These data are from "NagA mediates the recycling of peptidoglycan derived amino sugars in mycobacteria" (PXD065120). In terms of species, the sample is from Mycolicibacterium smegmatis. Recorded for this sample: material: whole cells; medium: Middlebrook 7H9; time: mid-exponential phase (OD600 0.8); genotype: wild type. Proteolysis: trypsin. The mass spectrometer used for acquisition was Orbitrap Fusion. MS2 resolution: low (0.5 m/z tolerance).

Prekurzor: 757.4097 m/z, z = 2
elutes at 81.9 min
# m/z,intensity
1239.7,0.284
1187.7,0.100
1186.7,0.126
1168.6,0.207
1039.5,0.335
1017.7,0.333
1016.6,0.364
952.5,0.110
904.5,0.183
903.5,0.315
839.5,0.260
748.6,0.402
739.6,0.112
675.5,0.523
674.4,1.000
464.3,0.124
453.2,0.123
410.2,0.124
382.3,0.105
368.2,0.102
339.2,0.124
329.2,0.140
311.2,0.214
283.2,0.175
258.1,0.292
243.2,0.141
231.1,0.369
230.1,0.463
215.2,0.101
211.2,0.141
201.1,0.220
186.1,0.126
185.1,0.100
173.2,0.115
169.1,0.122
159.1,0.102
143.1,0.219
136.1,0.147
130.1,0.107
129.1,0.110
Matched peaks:
- y4, 464.3
- y6, 674.4
- y8, 903.5
- y9, 1016.6
- y11, 1186.7
- b2, 143.1
- b4-NH3, 311.2
- b5-NH3, 368.2
- a3, 186.1
- precursor-H2O++, 748.6
- y6 isotope, 675.5
- y8 isotope, 904.5
- y11 isotope, 1187.7
Best candidate: AAANGLLNDPLFAAR
Match confidence: 0.90
Formula: C67H108N20O20
Monoisotopic mass: 1512.8049 Da
Error: -0.0 ppm
Explained intensity: 43%
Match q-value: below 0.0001
Protein match: Acyl-CoA dehydrogenase (MSMEI_6339, I7FN87)
Residues: 266-280